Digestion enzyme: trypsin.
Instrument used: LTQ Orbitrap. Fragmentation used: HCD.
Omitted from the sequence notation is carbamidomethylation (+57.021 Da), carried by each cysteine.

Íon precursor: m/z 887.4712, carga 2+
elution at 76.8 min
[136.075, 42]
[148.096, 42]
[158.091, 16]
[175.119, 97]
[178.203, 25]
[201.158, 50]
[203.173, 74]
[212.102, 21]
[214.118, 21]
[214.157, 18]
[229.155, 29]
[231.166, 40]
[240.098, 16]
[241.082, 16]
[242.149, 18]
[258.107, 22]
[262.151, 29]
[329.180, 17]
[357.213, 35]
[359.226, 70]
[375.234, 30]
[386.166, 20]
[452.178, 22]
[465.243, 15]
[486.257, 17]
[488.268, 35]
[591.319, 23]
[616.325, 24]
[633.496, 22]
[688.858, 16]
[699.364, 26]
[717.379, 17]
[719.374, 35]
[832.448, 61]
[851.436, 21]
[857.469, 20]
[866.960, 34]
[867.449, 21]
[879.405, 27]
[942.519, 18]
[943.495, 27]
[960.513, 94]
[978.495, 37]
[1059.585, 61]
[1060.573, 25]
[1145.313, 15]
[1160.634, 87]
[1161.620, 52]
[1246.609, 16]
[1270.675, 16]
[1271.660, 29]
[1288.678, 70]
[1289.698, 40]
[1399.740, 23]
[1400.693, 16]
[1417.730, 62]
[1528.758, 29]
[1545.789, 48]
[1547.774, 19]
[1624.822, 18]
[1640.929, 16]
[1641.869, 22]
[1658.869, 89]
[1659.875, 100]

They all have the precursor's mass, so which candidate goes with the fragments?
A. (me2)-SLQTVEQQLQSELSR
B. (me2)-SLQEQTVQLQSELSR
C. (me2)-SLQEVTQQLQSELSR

Best fit: B

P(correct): 0.90
Identified fragments:
y1 175.119
y2 262.151
y3 375.234
y5 591.319
y6 719.374
y7 832.448
y8 960.513
y9 1059.585
y10 1160.634
y11 1288.678
y12 1417.730
y13 1545.789
y14 1658.869
b2 229.155
b3 357.213
b4 486.257
b11 1270.675
y1-NH3 158.091
y8-H2O 942.519
y8-NH3 943.495
y11-NH3 1271.660
y12-H2O 1399.740
y12-NH3 1400.693
y13-NH3 1528.758
y14-NH3 1641.869
a2 201.158
internal-LQ-CO 214.157
internal-QE-H2O 240.098
internal-LQ 242.149
internal-QE 258.107
internal-QTV 329.180
internal-QEQ 386.166
y14 isotope 1659.875